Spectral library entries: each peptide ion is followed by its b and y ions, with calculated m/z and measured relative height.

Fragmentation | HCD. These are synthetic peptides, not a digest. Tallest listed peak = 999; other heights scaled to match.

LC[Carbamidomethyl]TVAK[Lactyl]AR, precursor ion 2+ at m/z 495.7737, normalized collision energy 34
  175.119 = 319 y1
  246.156 = 53 y2
  274.122 = 12 b2
  308.692 = 20 y5++
  446.272 = 121 y3
  517.309 = 520 y4
  616.378 = 385 y5
  717.425 = 999 y6

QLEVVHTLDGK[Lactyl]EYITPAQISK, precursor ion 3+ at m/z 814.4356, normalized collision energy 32
  147.113 = 237 y1
  234.145 = 149 y2
  242.150 = 254 b2
  322.192 = 94 y6++
  347.229 = 128 y3
  371.193 = 75 b3
  372.716 = 23 y7++
  429.258 = 63 y8++
  470.261 = 72 b4
  475.287 = 54 y4
  546.325 = 67 y5
  569.329 = 20 b5
  575.311 = 17 y10++
  643.377 = 999 y6
  646.846 = 6 b11++
  706.388 = 14 b6
  711.367 = 37 b12++
  744.425 = 900 y7
  792.899 = 68 b13++
  817.935 = 9 y14++
  857.509 = 553 y8
  868.459 = 34 y15++
  936.989 = 45 y16++
  986.523 = 18 y17++
  1020.572 = 203 y9
  1035.547 = 25 b9
  1036.057 = 20 y18++
  1092.568 = 345 b10
  1100.578 = 12 y19++
  1149.615 = 209 y10
  1292.684 = 47 b11
  1406.753 = 3 y12
  1421.727 = 45 b12
  1521.780 = 15 y13
  1584.790 = 23 b13
  1634.864 = 4 y14

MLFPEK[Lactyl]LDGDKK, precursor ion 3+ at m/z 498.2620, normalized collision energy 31
  138.108 = 30 y2++
  147.113 = 202 y1
  245.132 = 476 b2
  275.208 = 372 y2
  338.187 = 5 y6++
  392.200 = 28 b3
  447.256 = 108 y4
  466.252 = 36 b7++
  502.767 = 83 y8++
  551.293 = 999 y9++
  562.283 = 171 y5
  618.296 = 19 b5
  624.827 = 400 y10++
  675.367 = 110 y6
  818.412 = 13 b6
  875.483 = 152 y7
  1004.526 = 108 y8
  1101.579 = 182 y9

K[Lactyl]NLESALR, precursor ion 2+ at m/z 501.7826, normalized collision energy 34
  175.119 = 449 y1
  288.203 = 70 y2
  315.166 = 466 b2
  359.240 = 57 y3
  428.250 = 161 b3
  446.272 = 533 y4
  557.293 = 93 b4
  575.315 = 614 y5
  688.399 = 999 y6
  802.442 = 801 y7

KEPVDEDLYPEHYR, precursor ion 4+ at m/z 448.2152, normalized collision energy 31
  175.119 = 326 y1
  178.102 = 2 b3++
  234.450 = 30 y5+++
  238.124 = 75 y3++
  258.145 = 215 b2
  288.805 = 13 y6+++
  302.646 = 36 y4++
  338.182 = 146 y2
  351.172 = 976 y5++
  355.198 = 230 b3
  432.704 = 508 y6++
  454.266 = 329 b4
  463.727 = 4 b8++
  475.241 = 338 y3
  479.221 = 15 y11+++
  489.246 = 18 y7++
  545.259 = 5 b9++
  546.759 = 222 y8++
  569.293 = 296 b5
  604.284 = 230 y4
  611.280 = 70 y9++
  668.794 = 35 y10++
  698.336 = 153 b6
  701.337 = 999 y5
  813.362 = 117 b7
  864.400 = 126 y6
  926.447 = 6 b8
  977.484 = 20 y7
  1092.511 = 9 y8

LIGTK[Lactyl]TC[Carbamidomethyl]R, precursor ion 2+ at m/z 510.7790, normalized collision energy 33
  175.119 = 612 y1
  227.175 = 930 b2
  284.197 = 272 b3
  397.695 = 435 y6++
  794.383 = 999 y6

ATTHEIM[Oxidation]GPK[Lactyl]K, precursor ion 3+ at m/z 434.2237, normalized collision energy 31
  147.113 = 539 y1
  173.092 = 306 b2
  222.644 = 54 y3++
  251.155 = 490 y4++
  324.673 = 91 y5++
  327.166 = 157 b6++
  347.229 = 99 y2
  381.215 = 114 y6++
  411.199 = 50 b4
  444.282 = 217 y3
  501.303 = 999 y4
  514.266 = 569 y8++
  540.241 = 131 b5
  564.790 = 415 y9++
  615.313 = 380 y10++
  648.339 = 329 y5
  653.325 = 176 b6
  890.465 = 228 y7
  1027.524 = 26 y8